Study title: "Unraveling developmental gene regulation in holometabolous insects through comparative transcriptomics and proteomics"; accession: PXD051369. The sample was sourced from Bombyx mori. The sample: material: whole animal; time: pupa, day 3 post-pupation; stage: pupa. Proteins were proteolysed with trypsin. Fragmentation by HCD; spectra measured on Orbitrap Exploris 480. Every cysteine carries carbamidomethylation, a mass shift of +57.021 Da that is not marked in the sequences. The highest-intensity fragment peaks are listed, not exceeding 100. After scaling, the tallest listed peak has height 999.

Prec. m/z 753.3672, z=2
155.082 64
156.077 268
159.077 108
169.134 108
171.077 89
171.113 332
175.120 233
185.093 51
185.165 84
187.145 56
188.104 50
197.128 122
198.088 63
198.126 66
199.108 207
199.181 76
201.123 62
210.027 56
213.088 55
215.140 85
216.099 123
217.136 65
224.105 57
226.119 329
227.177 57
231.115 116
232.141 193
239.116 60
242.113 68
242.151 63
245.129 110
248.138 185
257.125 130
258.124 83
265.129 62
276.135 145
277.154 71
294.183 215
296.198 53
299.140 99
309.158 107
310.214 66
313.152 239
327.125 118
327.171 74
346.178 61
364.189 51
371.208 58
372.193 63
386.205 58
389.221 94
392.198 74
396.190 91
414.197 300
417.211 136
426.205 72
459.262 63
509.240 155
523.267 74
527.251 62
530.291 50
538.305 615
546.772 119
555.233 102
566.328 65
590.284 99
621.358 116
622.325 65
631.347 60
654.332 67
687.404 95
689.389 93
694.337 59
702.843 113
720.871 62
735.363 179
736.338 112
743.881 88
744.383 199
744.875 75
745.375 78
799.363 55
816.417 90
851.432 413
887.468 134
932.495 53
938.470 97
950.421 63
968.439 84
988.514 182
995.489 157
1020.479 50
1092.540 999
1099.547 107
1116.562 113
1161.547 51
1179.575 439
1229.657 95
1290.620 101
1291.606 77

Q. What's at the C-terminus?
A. K (lysine).

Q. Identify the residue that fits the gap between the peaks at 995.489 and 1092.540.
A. Observed 97.051, residue mass 97.053, matched to proline (P).

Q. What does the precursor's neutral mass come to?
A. From (m/z − 1.00728) × 2 we get 1504.720 Da.

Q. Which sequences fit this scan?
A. TPQSPGSPSEPFFK (99%)

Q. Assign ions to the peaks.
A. 171.113 a2, 199.108 b2, 224.105 internal SPG-H2O, 242.113 internal SPG, 277.154 y2-NH3, 294.183 y2, 309.158 b3-H2O, 313.152 internal PQS, 327.171 b3, 386.205 a4, 392.198 internal PFF, 396.190 b4-H2O, 414.197 b4, 417.211 y7-H2O(2+), 538.305 y4, 546.772 y10(2+), 590.284 y11(2+), 694.337 y13-NH3(2+), 702.843 y13(2+), 851.432 y7, 938.470 y8, 950.421 b10-H2O, 968.439 b10, 995.489 y9, 1092.540 y10, 1161.547 y11-H2O, 1179.575 y11, 1290.620 y12-NH3